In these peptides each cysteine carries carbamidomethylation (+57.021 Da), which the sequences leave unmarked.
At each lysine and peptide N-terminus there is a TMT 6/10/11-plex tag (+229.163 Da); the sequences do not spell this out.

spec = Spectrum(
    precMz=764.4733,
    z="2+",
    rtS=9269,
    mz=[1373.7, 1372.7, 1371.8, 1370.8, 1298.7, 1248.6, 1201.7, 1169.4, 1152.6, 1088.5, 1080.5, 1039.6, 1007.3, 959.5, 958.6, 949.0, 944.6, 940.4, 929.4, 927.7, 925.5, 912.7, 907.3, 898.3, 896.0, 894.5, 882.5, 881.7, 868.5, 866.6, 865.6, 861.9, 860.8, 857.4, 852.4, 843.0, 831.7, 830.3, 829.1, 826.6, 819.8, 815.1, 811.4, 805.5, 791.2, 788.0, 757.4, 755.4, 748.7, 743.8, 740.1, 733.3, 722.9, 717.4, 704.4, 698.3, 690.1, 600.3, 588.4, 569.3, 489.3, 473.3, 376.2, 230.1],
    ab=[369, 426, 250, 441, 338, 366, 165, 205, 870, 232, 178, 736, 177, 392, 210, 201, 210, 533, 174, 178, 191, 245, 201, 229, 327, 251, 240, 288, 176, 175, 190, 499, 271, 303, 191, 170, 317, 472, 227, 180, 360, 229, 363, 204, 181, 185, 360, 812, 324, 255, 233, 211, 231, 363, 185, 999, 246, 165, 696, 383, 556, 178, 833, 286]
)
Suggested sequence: PLEELEVLK - 0.99
Protein: Laminin subunit alpha-1 (LAMA1, P25391)
Location: 1739-1747
Precursor neutral mass: 1526.932 Da
Order not shown by the fragments: none
Marked peaks: y1 at 376.2, y2 at 489.3, y3 at 588.4, y4 at 717.4, y5 at 830.3, y6 at 959.5, y7 at 1088.5, y8 at 1201.7, b3 at 569.3, b4 at 698.3, b5 at 811.4, b6 at 940.4, b7 at 1039.6, b8 at 1152.6, precursor-H2O 2+ at 755.4

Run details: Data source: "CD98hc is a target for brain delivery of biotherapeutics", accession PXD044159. The sample was sourced from Homo sapiens. The peptides result from digestion with trypsin. Spectra from Orbitrap Fusion, fragmentation method CID. MS2 resolution: low (0.5 m/z tolerance).